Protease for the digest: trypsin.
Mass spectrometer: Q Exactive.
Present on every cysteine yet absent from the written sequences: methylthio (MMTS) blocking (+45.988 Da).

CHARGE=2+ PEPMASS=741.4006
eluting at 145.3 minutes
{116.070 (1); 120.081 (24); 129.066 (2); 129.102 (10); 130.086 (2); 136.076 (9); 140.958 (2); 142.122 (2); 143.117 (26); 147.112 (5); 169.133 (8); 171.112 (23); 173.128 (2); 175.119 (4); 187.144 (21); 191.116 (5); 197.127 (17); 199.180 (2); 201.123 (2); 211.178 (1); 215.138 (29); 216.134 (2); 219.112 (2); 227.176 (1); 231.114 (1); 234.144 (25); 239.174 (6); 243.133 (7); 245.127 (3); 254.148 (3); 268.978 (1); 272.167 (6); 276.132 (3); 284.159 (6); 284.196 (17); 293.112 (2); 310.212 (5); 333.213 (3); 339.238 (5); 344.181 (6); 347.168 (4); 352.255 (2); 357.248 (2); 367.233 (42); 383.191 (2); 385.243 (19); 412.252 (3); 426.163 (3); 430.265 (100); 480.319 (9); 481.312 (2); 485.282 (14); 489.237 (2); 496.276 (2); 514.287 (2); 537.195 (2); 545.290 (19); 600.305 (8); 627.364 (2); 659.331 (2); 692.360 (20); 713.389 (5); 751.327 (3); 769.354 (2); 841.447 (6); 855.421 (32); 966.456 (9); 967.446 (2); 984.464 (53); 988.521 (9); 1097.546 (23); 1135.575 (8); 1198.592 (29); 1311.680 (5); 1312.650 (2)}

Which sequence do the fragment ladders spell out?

The precursor, m/z 741.4006 with charge state 2+, has neutral mass 1480.787 Da.

The y-ion series, read from the C-terminus, with a start of 19.018 (water plus a proton):
y1 147.112: +128.094 = K
y2 234.144: +87.032 = S
y3 333.213: +99.069 = V
y4 430.265: +97.052 = P
y5 545.290: +115.025 = D
y6 692.360: +147.070 = F
y7 855.421: +163.061 = Y
y8 984.464: +129.043 = E
y9 1097.546: +113.082 = L/I
y10 1198.592: +101.046 = T
y11 1311.680: +113.088 = L/I
Delta (MH+ - last y): 170.11 = perhaps A + V, or G + L/I (order unknown)

b ions in order from the N-terminus, measured from a proton (1.007):
b2 171.112: +170.105 = perhaps A + V, or G + L/I (order unknown)
b3 284.196: +113.084 = L/I
b4 385.243: +101.047 = T
b6 627.364: +242.121 = perhaps E + L/I, or K + N, or N + Q (order unknown)

These singly charged ions give only part of the sequence: [170.105 Da]LTLEYFDPVSK. L is written for L/I.

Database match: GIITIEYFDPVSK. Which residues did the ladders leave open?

170.105: GI, 170.106 by calculation
Its calculated mass is 1480.781 Da, and the precursor gives 1480.787.

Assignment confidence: 99%
Peaks accounted for: 120.081 -> imm. F, 129.102 -> y1-H2O, 130.086 -> y1-NH3, 136.076 -> imm. Y, 143.117 -> a2, 147.112 -> y1, 169.133 -> int. PV-CO, 171.112 -> b2, 187.144 -> int. IT-CO, 197.127 -> int. PV, 199.180 -> int. II-CO, 215.138 -> int. IT, 216.134 -> y2-H2O, 227.176 -> int. II, 234.144 -> y2, 243.133 -> int. IE, 284.159 -> int. PVS, 284.196 -> b3, 293.112 -> int. EY, 333.213 -> y3, 344.181 -> int. TIE, 357.248 -> a4, 367.233 -> b4-H2O, 385.243 -> b4, 412.252 -> y4-H2O, 426.163 -> int. YFD, 430.265 -> y4, 480.319 -> b5-H2O, 545.290 -> y5, 627.364 -> b6, 692.360 -> y6, 855.421 -> y7, 966.456 -> y8-H2O, 967.446 -> y8-NH3, 984.464 -> y8, 1097.546 -> y9, 1198.592 -> y10, 1311.680 -> y11